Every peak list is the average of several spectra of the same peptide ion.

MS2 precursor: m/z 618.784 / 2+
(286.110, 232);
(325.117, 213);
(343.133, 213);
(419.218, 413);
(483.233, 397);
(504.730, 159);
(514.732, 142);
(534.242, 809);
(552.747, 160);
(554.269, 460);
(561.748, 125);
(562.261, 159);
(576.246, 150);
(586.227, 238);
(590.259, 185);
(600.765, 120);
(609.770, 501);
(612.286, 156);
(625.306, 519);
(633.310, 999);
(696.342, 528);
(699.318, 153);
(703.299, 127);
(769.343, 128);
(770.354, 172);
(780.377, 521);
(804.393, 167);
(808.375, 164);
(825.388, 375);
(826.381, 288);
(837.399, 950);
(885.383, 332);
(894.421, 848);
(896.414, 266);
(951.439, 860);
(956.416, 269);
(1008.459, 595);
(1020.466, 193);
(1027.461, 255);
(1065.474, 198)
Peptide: GGGGGGGGFVDSANK - 0.99
Molecular formula: C50H77N17O20
Calculated mass: 1235.5531 Da
Stretches of unproven order: S12-K15
Explained peaks: 286.11 -> b5 | 325.12 -> b6-H2O | 343.13 -> b6 | 419.22 -> y4 | 504.73 -> y11++ | 534.24 -> y5 | 552.75 -> y13-H2O++ | 561.75 -> y13++ | 586.23 -> b9-H2O | 590.26 -> y14++ | 609.77 -> p-H2O++ | 633.31 -> y6 | 703.30 -> b10 | 780.38 -> y7 | 837.40 -> y8 | 894.42 -> y9 | 951.44 -> y10 | 1008.46 -> y11 | 1065.47 -> y12

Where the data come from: The sample is from Zea mays. Fragmentation | CID.